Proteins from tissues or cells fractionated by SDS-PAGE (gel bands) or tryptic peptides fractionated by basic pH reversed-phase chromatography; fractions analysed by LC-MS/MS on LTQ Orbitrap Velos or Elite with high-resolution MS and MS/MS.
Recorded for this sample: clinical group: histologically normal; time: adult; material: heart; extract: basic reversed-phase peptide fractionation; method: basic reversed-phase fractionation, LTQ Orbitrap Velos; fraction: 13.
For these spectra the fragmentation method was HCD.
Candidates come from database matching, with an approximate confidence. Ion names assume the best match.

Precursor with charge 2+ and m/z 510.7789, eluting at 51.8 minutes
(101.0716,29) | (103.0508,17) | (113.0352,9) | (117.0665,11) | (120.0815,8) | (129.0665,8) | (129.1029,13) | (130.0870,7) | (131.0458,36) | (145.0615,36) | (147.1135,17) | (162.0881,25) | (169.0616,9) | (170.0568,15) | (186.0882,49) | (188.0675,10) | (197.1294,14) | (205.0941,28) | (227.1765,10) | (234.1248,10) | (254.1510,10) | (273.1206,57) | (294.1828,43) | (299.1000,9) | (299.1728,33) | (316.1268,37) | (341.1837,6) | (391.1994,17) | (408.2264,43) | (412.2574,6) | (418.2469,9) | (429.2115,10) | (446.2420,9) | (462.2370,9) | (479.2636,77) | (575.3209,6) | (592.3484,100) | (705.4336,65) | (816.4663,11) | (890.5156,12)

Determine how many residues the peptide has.
Length: 9 residues.

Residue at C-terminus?
That is lysine (K).

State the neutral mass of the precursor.
1019.543 Da, obtained as 2 × (m/z − 1.00728).

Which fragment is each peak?
592.3484: y5
479.2636: y4
705.4336: y6
186.0882: int GQ
408.2264: y3
294.1828: y2
316.1268: b3
131.0458: b1
299.1728: int GQI
101.0716: imm Q
147.1135: y1
103.0508: a1
391.1994: y3-NH3
170.0568: b2-H2O
129.1029: y1-H2O
890.5156: y8
816.4663: y7-NH3
429.2115: b4
188.0675: b2
227.1765: int IL
462.2370: y4-NH3
446.2420: int LANF
299.1000: b3-NH3
120.0815: imm F
130.0870: y1-NH3
412.2574: int GQIL
575.3209: y5-NH3

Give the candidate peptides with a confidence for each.
(+43.01)-SGQILANFK
Conf.: 99%

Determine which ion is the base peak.
That peak, m/z 592.3484, is y5: the last 5 residues (LANFK), charge 1+.

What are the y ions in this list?
y1, y2, y3, y4, y5, y6 and y8.

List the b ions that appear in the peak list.
b1, b2, b3 and b4.

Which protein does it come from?
Trifunctional enzyme subunit beta, mitochondrial (HADHB, P55084), residues 383 to 391.